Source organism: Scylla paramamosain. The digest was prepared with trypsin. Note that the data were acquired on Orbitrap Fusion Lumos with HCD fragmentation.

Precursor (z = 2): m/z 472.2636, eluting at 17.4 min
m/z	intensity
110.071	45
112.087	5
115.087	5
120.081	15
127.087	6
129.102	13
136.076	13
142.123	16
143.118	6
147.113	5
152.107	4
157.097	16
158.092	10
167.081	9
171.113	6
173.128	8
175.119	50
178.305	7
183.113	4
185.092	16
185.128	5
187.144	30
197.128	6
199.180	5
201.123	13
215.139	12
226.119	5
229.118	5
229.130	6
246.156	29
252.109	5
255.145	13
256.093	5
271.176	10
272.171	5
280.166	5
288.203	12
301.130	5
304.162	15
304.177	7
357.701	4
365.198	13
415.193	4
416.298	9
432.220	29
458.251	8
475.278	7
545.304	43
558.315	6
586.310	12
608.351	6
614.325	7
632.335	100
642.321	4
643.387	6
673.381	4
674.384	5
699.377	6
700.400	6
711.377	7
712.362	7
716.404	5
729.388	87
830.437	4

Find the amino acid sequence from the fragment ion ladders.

Taking the precursor at m/z 472.2636 with its charge of 2+, we get a neutral mass of 942.513 Da.

Stepping through the y ions from the C-terminus, beginning from water plus a proton (19.018):
y1 175.119: +156.101 = R
y2 246.156: +71.037 = A
y 432.220: +186.064 = possibly W, or A + D, or E + G
y 545.304: +113.084 = L/I
y 632.335: +87.031 = S
y 729.388: +97.053 = P
y 830.437: +101.049 = T
Final y -> MH+: 113.08 = L/I

Putting the steps together: LTPSL{186.064}AR. This is not a full sequence. I and L are not distinguished.

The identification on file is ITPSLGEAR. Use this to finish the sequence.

GE weighs 186.064, for the gap of 186.064.
The peptide's calculated mass is 942.513 Da.

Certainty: very high
Matched peaks: 175.119 y1+ +R, 246.156 y2+ +A, 432.220 y4+ +GE, 545.304 y5+ +L, 632.335 y6+ +S, 729.388 y7+ +P, 365.198 y7++, 830.437 y8+ +T, 215.139 b2+ +IT, 158.092 y1-NH3+, 229.130 y2-NH3+, 415.193 y4-NH3+, 614.325 y6-H2O+, 711.377 y7-H2O+, 712.362 y7-NH3+, 197.128 b2-H2O+, 187.144 a2+, 143.118 int LG-CO, 157.097 int PS-CO, 167.081 int PS-H2O, 171.113 int LG, 173.128 int SL-CO, 183.113 int SL-H2O, 185.092 int PS, 201.123 int SL, 112.087 imm. R-NH3